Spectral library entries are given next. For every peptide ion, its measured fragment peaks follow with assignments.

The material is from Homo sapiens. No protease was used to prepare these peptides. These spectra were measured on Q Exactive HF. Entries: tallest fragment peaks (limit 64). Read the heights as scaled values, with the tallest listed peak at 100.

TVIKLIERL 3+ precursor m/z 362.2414
- 84.0451		11 <Imm-E-H2O>
- 84.0815		13 <Imm-K-NH3>
- 86.0971		51 <Imm-L/I>
- 87.0447		22
- 102.0553		2 <Imm-E>
- 104.0534		4
- 128.1073		4
- 129.1025		75
- 130.0653		2
- 149.0235		2
- 155.0705		27
- 155.0817		5
- 155.1178		5
- 172.1158		2
- 173.0812		17
- 173.1287		76 <a2>
- 185.1649		9
- 188.0710		2
- 191.0918		11
- 197.1652		2
- 201.1240		16 <b2>
- 209.0849		4
- 209.0964		13
- 217.1368		6
- 225.1599		2
- 242.1865		9 <internal IK>
- 250.0855		2
- 251.2005		2
- 259.1177		2
- 270.1811		4
- 273.1701		3
- 288.2032		5 <y2>
- 302.1504		2
- 311.1996		2
- 329.7144		2
- 330.2178		3
- 354.2112		2
- 355.2704		2 <internal IKL>
- 377.7452		2 <y6-NH3(2+)>
- 417.2468		12 <y3>
- 420.2475		2
- 420.7487		2
- 425.2626		4
- 431.7617		2
- 438.2539		3
- 464.7660		3
- 465.7929		2
- 478.7632		2
- 487.7689		2
- 492.3336		6 <y8(2+)>
- 530.3303		37 <y4>
- 616.7416		2
- 643.4143		100 <y5>
- 685.4135		2
- 742.4362		8
- 771.5120		61 <y6>
- 817.4938		16
- 845.4890		12
- 857.4892		3
- 884.5930		20 <y7>
- 930.5769		36
- 946.5375		17
- 958.5737		5
- 1089.8207		2
ID confidence: 99%

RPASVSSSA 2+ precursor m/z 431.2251
- 60.0453		100 <Imm-S>
- 70.0660		21 <Imm-P>
- 72.0817		39 <Imm-V>
- 84.0452		5
- 84.0816		13
- 86.0973		11
- 90.0558		48 <y1>
- 98.9849		18
- 102.0556		6
- 110.0718		6
- 129.0661		6
- 129.1027		13
- 136.0761		7
- 139.0506		5
- 141.1024		5
- 143.1184		4
- 147.0767		8 <internal SS-CO>
- 150.0585		7
- 157.0613		16 <internal SS-H2O>
- 157.1086		5
- 159.0770		24 <y2-H2O>
- 173.0925		12
- 175.0717		26 <internal SS>
- 177.0874		100 <y2>
- 208.9536		10
- 209.2888		7
- 217.1187		7
- 226.0829		7
- 228.0984		40
- 242.1560		15
- 244.0932		5
- 246.1088		6 <y3-H2O>
- 247.1480		8 <b5-H2O(2+)>
- 254.1618		3 <b2>
- 256.1533		8 <b5(2+)>
- 261.1558		6
- 264.1198		9 <y3>
- 283.1657		3
- 299.6695		15 <b6(2+)>
- 315.1304		6
- 325.1979		5 <b3>
- 332.1458		12
- 360.0284		3
- 368.6897		5
- 377.6965		7 <b8-H2O(2+)>
- 394.2209		15 <b4-H2O>
- 395.7018		8
- 412.2311		28 <b4>
- 413.7170		3
- 414.1945		3
- 483.3035		24 <a5>
- 511.3000		70 <b5>
- 570.3359		13 <a6>
- 580.3220		33 <b6-H2O>
- 598.3323		58 <b6>
- 649.3446		46
- 657.3724		22 <a7>
- 667.3547		69 <b7-H2O>
- 685.3649		40 <b7>
- 754.3850		5 <b8-H2O>
- 772.3991		3 <b8>
- 825.4176		13
- 863.3320		7
- 863.4030		24
ID confidence: 99%

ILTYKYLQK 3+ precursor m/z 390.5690
- 84.0453		2 <Imm-Q-NH3>
- 84.0817		22 <Imm-K-NH3>
- 86.0973		46 <Imm-L/I>
- 89.0605		2
- 101.0717		4 <Imm-Q>
- 104.0536		1
- 120.0812		2
- 129.1027		8 <y1-H2O>
- 130.0867		2 <y1-NH3>
- 133.0865		2
- 136.0761		32 <Imm-Y>
- 147.1132		3 <y1>
- 149.0238		100
- 167.0344		24
- 197.1656		2
- 214.1921		2
- 239.1510		2
- 240.1354		3
- 242.1502		4
- 242.1873		2
- 247.1450		4
- 249.1603		6
- 257.1616		8 <y2-H2O>
- 258.1455		13 <y2-NH3>
- 275.1718		8 <y2>
- 277.1552		3
- 343.2354		2
- 353.5343		1
- 360.1917		2 <internal LTY-H2O>
- 378.2034		2 <internal LTY>
- 388.2557		8 <y3>
- 405.2159		2 <internal YLQ>
- 405.2508		2 <internal KYL>
- 474.2835		2
- 478.3037		4
- 488.2888		3
- 506.2987		16 <internal LTYK>
- 551.3205		21 <y4>
- 619.3823		4 <b5>
ID confidence: 99%

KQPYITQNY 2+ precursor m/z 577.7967
- 84.0452		6 <Imm-Q-NH3>
- 84.0816		11 <Imm-K-NH3>
- 86.0972		11 <Imm-L/I>
- 87.0562		4 <Imm-N>
- 101.0716		7 <Imm-Q>
- 104.0535		4
- 120.0813		1
- 129.0661		4
- 129.1026		24
- 136.0760		37 <Imm-Y>
- 147.1133		2
- 150.0592		1
- 165.0551		5
- 182.0815		18 <y1>
- 213.0874		2
- 222.1242		2
- 230.1138		9
- 233.1290		4
- 237.0875		2
- 237.1562		2
- 239.1501		7 <b2-H2O>
- 240.1348		11 <b2-NH3>
- 257.1613		7 <b2>
- 261.1234		12
- 262.0717		6
- 279.0977		8 <y2-NH3>
- 296.1246		12 <y2>
- 344.1244		2
- 344.1575		2 <internal TQN>
- 345.1406		4
- 357.1670		2
- 357.2041		2 <b6-H2O(2+)>
- 374.2084		11 <internal PYI>
- 406.1729		4 <y3-H2O>
- 457.2442		4 <internal ITQN>
- 475.2578		2 <internal PYIT>
- 491.1731		2
- 496.2311		1
- 517.2770		7 <b4>
- 520.2591		2
- 525.2327		2 <y4>
- 528.2801		1
- 528.8317		6
- 603.3156		3 <internal PYITQ>
- 613.3384		5 <b5-NH3>
- 630.3625		12 <b5>
- 679.3781		1
- 718.3465		3
- 731.4112		3 <b6>
- 763.3767		2
- 801.7388		1
- 859.4688		7 <b7>
- 873.3598		2
- 907.8388		1
- 926.4471		2
- 957.5074		8
- 973.4236		2
- 974.4946		8
- 985.5004		68
- 1028.5426		28
- 1039.5056		2
- 1056.5393		100
- 1127.6124		70
- 1155.6077		28
ID confidence: 99%

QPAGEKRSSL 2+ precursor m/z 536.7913
- 84.0451		1 <Imm-E-H2O>
- 84.0815		3 <Imm-K-NH3>
- 86.0971		2 <Imm-L/I>
- 87.0447		3
- 101.0715		2 <a1>
- 102.0556		1 <Imm-E>
- 110.0717		3
- 116.0710		1
- 129.0660		1
- 129.1025		5
- 136.0760		1
- 142.0865		1
- 147.1128		1
- 180.1134		1
- 181.0973		1
- 182.0813		1
- 186.0875		1
- 187.1079		2
- 208.1079		4 <b2-H2O>
- 209.0927		2 <b2-NH3>
- 209.5698		1
- 283.1291		1
- 299.0614		1
- 337.1512		1 <b4-NH3>
- 388.7172		1 <y7(2+)>
- 396.6860		1
- 415.1718		1
- 448.5802		1
- 462.2683		2 <y4>
- 462.7287		1 <b9-NH3(2+)>
- 471.2436		5 <b9(2+)>
- 472.7614		2 <y9(2+)>
- 483.1973		1
- 494.2555		1
- 501.1426		1
- 501.2098		2
- 590.3633		5 <y5>
- 776.4239		2 <y7>
- 847.4631		13 <y8>
- 942.4648		16
- 946.1608		2
- 954.5360		1
- 975.5482		18
- 1010.5411		2
- 1037.3033		2
- 1037.5383		8
- 1054.5503		100
- 1056.4806		2
- 1072.6260		19
ID confidence: 99%